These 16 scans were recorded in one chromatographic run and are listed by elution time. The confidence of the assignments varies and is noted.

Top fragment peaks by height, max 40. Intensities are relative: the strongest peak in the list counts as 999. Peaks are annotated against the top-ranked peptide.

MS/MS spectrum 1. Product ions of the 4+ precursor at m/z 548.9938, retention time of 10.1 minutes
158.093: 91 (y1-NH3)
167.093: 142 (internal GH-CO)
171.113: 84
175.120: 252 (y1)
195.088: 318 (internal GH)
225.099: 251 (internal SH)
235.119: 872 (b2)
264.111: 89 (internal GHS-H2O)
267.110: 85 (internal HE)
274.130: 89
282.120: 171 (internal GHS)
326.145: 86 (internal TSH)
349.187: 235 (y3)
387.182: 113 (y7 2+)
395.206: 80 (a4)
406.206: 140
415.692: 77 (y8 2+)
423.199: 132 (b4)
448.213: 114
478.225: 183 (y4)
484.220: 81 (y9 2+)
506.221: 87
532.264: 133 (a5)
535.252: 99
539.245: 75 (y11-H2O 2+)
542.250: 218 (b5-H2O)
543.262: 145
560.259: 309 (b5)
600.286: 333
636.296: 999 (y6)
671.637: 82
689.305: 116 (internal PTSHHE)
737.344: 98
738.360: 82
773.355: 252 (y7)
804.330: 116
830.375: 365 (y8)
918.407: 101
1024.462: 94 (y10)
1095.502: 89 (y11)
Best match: HPTSHHEDRAGHGHSAESSR with an M+1 precursor
Certainty: probable
Molecular formula: C87H130N36O32 | Observed mass: 2191.946 Da (M+1 peak)

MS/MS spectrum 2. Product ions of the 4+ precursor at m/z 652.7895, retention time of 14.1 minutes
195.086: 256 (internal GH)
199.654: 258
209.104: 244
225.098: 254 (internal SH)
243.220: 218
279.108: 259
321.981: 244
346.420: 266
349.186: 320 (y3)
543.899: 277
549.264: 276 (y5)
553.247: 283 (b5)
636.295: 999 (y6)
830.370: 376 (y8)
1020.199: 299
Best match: DGSRHPTSHHEDRAGHGHSAESSR with an M+1 precursor
Certainty: possible
Observed mass: 2607.129 Da (M+1 peak)

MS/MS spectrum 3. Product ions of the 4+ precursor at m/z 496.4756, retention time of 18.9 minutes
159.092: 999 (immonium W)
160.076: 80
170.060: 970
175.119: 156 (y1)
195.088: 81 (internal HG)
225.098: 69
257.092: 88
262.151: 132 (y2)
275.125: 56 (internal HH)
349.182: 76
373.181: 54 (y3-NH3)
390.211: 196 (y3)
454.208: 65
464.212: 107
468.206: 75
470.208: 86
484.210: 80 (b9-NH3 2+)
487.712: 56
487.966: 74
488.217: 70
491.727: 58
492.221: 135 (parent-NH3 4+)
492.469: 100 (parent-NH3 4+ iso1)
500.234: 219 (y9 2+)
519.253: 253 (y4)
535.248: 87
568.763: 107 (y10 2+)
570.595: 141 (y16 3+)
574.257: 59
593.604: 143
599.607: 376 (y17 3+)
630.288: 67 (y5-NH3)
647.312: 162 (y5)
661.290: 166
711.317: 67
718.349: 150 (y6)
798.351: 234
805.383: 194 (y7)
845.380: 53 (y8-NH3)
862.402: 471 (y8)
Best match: WSGSASR(cit)NHHGSAQEQSR
Certainty: possible
Alternatives: WSGSASRN(deam)HHGSAQEQSR [unlikely]
The peaks do not settle the modification site.
Observed mass: 1981.873 Da

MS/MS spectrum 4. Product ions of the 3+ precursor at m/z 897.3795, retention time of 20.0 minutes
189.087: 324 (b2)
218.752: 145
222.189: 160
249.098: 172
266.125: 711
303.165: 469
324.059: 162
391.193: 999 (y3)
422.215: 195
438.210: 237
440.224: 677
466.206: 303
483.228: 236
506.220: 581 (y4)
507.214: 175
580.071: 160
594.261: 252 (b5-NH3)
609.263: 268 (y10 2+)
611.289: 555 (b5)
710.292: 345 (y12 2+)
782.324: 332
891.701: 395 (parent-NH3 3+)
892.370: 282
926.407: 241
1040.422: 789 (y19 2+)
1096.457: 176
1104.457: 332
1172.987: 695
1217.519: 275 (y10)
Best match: TSRHQ(deam)GSSVSQDSDSERHSDDSER
Certainty: possible
Alternatives: TSRHQGSSVSQDSDSERHSDDSER with an M+1 precursor [unlikely]
A deamidated peptide is hard to tell from a heavier isotope of the unmodified one.
Observed mass: 2689.117 Da

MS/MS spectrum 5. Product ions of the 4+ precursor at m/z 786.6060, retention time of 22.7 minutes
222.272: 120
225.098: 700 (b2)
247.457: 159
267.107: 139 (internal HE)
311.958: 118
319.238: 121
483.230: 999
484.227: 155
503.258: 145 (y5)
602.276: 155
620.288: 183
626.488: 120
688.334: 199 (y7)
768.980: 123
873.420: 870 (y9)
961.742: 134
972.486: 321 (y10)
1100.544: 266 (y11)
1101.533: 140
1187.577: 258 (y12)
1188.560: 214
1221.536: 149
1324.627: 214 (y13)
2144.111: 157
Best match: HSGSRHHEASSQ(deam)ADSSRHSQVGQGQSSGPR with an M+1 precursor
Certainty: unlikely
Alternatives: HSGSRHHEASSQADSSRHSQ(deam)VGQGQSSGPR with an M+1 precursor [unlikely]; HSGSRHHEASSQADSSRHSQVGQGQSSGPR with an M+2 precursor [unlikely]
A deamidated peptide is hard to tell from a heavier isotope of the unmodified one.
Observed mass: 3142.395 Da (M+1 peak)

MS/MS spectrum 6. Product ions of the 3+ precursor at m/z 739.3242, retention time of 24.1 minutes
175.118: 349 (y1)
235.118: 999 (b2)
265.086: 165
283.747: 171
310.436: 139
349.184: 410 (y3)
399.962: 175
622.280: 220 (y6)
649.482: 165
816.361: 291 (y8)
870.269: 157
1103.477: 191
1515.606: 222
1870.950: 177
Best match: HPGFHQ(deam)EDRASHGHSADSSR
Certainty: likely
Alternatives: HPGFHQEDRASHGHSADSSR with an M+1 precursor [unlikely]
A deamidated peptide is hard to tell from a heavier isotope of the unmodified one.
Observed mass: 2214.951 Da

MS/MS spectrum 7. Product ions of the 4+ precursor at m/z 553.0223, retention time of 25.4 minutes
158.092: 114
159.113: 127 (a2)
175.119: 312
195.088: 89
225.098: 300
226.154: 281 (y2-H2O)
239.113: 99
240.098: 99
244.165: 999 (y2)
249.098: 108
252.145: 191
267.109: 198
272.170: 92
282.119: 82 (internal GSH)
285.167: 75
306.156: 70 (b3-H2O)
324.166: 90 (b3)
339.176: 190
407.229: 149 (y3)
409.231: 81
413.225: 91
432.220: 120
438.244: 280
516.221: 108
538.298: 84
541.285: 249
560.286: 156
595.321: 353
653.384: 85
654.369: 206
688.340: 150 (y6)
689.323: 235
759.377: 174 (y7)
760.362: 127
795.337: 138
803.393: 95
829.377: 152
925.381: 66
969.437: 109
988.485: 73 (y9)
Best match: VSHRHSEHIHTQAGSHYPK with an M+1 precursor
Certainty: likely
Alternatives: VSHRHSEHIHTQ(deam)AGSHYPK [unlikely]
A deamidated peptide is hard to tell from a heavier isotope of the unmodified one.
Observed mass: 2208.060 Da (M+1 peak)

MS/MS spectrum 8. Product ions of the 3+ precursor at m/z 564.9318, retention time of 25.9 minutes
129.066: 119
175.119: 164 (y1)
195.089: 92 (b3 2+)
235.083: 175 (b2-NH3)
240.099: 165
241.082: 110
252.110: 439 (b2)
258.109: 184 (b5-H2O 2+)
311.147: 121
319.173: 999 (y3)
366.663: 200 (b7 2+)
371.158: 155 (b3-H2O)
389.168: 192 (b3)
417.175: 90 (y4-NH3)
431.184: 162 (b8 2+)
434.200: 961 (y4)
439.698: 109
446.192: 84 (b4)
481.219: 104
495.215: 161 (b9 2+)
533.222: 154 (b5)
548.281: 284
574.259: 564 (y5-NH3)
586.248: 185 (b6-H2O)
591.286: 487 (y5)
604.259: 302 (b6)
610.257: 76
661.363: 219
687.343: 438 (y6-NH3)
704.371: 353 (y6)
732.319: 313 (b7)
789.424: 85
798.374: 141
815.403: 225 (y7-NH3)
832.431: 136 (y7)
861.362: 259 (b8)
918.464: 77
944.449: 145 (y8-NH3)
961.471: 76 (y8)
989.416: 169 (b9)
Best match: NHHGSAQEQLR(cit)DGSR
Certainty: probable
Molecular formula: C66H105N27O26 | Mass error: +0.7 ppm | Observed mass: 1691.774 Da

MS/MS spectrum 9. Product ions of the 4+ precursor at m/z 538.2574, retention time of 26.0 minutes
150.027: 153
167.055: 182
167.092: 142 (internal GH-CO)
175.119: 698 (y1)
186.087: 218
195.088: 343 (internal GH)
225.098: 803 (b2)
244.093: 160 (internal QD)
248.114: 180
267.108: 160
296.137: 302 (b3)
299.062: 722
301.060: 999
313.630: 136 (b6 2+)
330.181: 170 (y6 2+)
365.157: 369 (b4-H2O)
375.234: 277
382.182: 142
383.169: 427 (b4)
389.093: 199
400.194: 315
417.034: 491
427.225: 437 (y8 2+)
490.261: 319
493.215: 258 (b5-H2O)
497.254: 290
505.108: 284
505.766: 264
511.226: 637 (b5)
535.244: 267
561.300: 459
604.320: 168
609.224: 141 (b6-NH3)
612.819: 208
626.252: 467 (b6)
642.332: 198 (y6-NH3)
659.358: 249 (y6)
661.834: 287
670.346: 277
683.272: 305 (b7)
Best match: HSASQDGQ(deam)DTIRGHPGSSRR
Certainty: likely
Alternatives: HSASQDGQDTIRGHPGSSRR with an M+1 precursor [unlikely]
A deamidated peptide is hard to tell from a heavier isotope of the unmodified one.
Observed mass: 2149.000 Da

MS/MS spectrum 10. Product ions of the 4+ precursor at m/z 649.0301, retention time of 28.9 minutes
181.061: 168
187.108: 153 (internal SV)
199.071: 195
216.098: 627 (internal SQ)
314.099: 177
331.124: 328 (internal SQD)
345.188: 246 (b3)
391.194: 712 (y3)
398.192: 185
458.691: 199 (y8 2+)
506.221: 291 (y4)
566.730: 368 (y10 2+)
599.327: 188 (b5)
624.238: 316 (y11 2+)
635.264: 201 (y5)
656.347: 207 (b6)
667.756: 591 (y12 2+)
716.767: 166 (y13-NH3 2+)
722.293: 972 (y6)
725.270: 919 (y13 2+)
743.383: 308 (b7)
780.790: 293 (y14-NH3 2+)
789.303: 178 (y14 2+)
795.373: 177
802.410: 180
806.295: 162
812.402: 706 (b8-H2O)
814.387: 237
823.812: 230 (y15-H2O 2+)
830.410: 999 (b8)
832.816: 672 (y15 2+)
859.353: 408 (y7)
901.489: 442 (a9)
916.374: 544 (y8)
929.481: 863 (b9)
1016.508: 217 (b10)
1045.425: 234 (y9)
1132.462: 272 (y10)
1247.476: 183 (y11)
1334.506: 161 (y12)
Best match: TSRPR(cit)GSSVSQDSDSEGHSEDSER
Certainty: probable
Molecular formula: C98H157N35O48 | Mass error: -0.3 ppm | Observed mass: 2592.091 Da

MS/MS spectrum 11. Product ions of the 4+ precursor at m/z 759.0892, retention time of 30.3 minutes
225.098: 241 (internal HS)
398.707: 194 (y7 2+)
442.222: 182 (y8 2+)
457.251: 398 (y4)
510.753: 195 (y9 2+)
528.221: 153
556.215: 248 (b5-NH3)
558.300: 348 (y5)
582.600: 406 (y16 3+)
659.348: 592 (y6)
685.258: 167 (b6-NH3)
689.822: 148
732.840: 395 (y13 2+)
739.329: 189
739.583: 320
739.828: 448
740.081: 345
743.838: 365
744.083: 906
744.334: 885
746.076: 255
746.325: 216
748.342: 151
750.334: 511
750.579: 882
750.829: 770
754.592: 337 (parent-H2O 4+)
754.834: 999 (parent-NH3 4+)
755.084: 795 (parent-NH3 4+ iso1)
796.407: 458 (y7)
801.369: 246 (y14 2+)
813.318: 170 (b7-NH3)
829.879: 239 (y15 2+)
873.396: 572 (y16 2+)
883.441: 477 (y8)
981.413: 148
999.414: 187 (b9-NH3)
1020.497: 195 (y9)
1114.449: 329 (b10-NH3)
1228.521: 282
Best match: QGSYHEQSVDR(cit)SGHSGYHHSHTTPQGR
Certainty: unlikely
Observed mass: 3032.328 Da

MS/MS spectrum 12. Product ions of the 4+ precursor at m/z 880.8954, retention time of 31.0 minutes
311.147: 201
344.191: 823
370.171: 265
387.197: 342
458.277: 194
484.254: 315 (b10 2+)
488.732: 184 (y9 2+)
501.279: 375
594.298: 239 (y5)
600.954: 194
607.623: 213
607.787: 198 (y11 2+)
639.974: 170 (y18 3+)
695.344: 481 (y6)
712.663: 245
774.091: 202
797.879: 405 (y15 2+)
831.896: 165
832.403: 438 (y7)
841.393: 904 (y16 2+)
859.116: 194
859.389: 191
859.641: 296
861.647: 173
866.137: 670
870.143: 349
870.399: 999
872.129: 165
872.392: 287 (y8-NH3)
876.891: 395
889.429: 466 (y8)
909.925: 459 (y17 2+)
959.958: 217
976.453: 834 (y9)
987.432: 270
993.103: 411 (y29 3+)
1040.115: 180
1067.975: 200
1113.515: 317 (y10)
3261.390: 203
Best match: TAGRRGSGHSESSDSEVHSGVSHTHSGHTYGQAR with an M+2 precursor
Certainty: probable
Molecular formula: C140H216N54O54 | Observed mass: 3519.552 Da (M+2 peak)

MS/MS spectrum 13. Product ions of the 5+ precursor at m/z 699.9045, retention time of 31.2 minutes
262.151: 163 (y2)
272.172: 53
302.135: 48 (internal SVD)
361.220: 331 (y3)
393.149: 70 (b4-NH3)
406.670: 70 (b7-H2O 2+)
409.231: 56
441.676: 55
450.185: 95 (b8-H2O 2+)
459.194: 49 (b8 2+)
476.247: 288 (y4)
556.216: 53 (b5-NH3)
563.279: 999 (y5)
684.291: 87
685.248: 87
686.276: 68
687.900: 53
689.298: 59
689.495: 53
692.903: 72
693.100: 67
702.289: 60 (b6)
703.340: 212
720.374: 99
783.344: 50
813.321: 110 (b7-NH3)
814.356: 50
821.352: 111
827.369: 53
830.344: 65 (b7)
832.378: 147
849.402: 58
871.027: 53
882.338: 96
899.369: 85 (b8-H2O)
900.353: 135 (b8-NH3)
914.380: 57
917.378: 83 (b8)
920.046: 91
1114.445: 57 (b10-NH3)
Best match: QGSHYEQSVDSSGHSGSHHSHTTSQ(deam)ERSDVSR with an M+1 precursor
Certainty: unlikely
Alternatives: QGSHYEQSVDSSGHSGSHHSHTTSQERSDVSR with an M+2 precursor [unlikely]
A deamidated peptide is hard to tell from a heavier isotope of the unmodified one.
Observed mass: 3494.486 Da (M+1 peak)

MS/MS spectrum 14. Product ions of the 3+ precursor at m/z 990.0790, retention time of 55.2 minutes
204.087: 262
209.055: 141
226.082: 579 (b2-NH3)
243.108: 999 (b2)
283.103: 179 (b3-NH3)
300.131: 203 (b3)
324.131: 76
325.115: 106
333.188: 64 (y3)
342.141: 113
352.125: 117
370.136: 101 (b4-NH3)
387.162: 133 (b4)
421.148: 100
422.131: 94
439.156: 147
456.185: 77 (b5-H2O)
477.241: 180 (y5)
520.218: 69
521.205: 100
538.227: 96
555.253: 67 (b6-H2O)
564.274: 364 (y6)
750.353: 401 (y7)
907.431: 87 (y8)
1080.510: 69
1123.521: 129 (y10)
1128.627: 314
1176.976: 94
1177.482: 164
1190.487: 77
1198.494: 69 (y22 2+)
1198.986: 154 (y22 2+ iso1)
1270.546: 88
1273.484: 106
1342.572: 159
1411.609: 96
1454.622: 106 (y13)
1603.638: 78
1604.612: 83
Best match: NQGSSVSQDSDSQGHSEDSER(cit)WSGSASR
Certainty: possible
Observed mass: 2967.215 Da

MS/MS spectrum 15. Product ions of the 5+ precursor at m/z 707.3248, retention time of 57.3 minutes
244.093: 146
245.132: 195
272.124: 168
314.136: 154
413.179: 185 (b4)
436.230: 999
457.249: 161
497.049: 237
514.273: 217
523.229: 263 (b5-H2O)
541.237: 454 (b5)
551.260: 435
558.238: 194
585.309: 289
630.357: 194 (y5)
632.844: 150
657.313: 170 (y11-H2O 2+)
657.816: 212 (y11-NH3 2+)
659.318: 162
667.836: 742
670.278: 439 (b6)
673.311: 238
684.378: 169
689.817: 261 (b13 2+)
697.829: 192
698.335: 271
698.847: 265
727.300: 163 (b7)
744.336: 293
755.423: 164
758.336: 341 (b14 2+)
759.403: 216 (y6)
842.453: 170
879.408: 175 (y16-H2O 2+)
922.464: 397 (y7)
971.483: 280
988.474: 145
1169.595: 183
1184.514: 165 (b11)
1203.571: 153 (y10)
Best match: HSTSQEGQDTIHGHPGSSSGGRQGSHYEQLVDR with an M+1 precursor
Certainty: probable
Molecular formula: C143H219N51O55 | Observed mass: 3531.588 Da (M+1 peak)

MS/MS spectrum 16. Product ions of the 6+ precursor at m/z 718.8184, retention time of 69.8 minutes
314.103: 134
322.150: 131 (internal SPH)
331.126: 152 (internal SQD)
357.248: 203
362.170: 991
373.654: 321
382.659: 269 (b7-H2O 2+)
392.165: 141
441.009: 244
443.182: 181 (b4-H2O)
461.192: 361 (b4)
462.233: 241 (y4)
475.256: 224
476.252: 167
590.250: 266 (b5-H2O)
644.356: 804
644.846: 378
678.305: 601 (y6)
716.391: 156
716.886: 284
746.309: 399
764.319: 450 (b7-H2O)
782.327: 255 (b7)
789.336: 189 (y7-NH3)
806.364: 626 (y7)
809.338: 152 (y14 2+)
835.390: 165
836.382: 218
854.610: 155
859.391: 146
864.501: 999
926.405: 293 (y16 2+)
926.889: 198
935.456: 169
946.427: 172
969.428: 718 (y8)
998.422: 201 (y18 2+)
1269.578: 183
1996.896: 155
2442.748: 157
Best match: EHGHFSSLSQDSAYHSGIQSRGSPHSSSSYHYQSEGTER with an M+1 precursor
Certainty: possible
Alternatives: EHGHFSSLSQDSAYHSGIQ(deam)SRGSPHSSSSYHYQSEGTER [unlikely]
A deamidated peptide is hard to tell from a heavier isotope of the unmodified one.
Observed mass: 4306.867 Da (M+1 peak)

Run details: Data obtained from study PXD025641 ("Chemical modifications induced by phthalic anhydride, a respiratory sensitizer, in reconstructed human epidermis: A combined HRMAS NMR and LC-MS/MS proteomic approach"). Derived from Homo sapiens. Sample conditions: material: reconstructed human epidermis; treatment: phthalic anhydride (13C). Peptides were generated by digestion with trypsin. For these measurements the instrument was Q Exactive HF.